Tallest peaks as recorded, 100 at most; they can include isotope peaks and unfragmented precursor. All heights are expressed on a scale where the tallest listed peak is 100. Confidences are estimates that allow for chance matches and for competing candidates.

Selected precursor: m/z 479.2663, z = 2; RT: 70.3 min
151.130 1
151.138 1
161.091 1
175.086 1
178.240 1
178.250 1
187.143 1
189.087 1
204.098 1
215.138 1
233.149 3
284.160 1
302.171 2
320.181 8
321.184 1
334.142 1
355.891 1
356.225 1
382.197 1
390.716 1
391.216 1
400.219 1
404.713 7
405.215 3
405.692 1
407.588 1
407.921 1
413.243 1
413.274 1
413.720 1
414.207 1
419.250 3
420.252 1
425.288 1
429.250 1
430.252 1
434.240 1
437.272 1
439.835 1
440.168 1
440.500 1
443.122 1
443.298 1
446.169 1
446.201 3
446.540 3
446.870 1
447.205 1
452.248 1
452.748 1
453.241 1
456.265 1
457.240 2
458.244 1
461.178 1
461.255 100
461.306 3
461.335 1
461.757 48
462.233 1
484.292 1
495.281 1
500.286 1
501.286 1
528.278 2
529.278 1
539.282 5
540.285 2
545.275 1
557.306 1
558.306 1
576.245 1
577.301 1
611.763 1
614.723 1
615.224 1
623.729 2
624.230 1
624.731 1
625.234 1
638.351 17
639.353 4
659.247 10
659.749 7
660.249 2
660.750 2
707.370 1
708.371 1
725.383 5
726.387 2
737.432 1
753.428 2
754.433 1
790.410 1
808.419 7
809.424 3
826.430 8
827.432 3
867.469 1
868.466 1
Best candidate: NPVDIVSTL
Posterior probability: 99%
Alternatives: none in contention
Modified residues: none
Theoretical neutral mass: 956.5179 Da
Matched intensity: 24%
Bonds covered: 4 of 8
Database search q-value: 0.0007
Taxon: Homo sapiens
Measured neutral mass: 956.518 Da
Peak labels: y2-H2O = 215.138; y2 = 233.149; y3-H2O = 302.171; y3 = 320.181; y3 M+1 = 321.184; y4 = 419.250; y4 M+1 = 420.252; b5 = 539.282; b5 M+1 = 540.285; b6 = 638.351; b6 M+1 = 639.353; b7-H2O = 707.370; b7-H2O M+1 = 708.371; b7 = 725.383; b7 M+1 = 726.387; b8-H2O = 808.419; b8-H2O M+1 = 809.424; b8 = 826.430; b8 M+1 = 827.432

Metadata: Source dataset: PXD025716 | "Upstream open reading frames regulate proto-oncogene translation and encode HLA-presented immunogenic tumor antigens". Origin (species): Homo sapiens. The peptides were not produced by a protease digestion step. The data were collected using CID fragmentation.